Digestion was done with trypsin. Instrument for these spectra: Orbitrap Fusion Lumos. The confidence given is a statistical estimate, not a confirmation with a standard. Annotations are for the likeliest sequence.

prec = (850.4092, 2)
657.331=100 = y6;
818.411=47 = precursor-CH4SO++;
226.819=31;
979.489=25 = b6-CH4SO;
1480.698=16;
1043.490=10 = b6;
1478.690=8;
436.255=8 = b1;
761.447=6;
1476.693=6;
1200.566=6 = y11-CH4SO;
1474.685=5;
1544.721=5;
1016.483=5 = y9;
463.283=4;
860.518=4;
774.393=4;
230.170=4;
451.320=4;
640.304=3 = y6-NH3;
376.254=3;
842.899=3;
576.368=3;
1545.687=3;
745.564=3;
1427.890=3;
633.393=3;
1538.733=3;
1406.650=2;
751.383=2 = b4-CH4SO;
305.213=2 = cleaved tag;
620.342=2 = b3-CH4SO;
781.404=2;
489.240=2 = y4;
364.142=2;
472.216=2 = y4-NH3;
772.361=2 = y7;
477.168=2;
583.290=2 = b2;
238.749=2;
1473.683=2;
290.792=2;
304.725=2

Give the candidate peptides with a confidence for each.
[+304.2071]-MM[+15.9949]TMLDPANAER
Conf.: 95%
Next best: none

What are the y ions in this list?
y4, y6, y7 and y9.